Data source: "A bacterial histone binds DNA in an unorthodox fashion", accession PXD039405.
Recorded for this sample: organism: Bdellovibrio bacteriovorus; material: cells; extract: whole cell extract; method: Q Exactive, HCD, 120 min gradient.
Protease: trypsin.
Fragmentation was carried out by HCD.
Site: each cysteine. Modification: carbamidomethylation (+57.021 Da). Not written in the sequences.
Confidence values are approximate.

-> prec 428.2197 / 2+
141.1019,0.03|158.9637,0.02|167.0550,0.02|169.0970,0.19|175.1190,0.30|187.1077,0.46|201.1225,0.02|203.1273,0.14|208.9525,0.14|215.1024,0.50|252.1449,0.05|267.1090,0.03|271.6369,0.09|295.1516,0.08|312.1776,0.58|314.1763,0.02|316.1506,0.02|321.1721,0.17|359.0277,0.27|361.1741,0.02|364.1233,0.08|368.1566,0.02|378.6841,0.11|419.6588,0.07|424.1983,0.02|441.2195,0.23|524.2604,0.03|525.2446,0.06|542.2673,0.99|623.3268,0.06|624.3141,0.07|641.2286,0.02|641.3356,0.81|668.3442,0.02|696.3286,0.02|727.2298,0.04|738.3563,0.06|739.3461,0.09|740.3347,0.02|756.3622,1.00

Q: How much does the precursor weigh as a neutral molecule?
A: Mass (neutral) 854.425 Da, computed as (m/z − 1.00728) × 2.

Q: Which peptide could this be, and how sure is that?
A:
1. VDVTEHR (high, 99%)

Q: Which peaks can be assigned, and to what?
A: 756.3622 y6, 542.2673 y4, 641.3356 y5, 312.1776 y2, 215.1024 b2, 187.1077 a2, 175.1190 y1, 441.2195 y3, 321.1721 y5++, 378.6841 y6++, 271.6369 y4++, 295.1516 y2-NH3, 624.3141 y5-NH3, 525.2446 y4-NH3, 738.3563 y6-H2O, 623.3268 y5-H2O, 267.1090 int. EH, 524.2604 y4-H2O, 201.1225 int. VT, 316.1506 int. DVT, 368.1566 int. TEH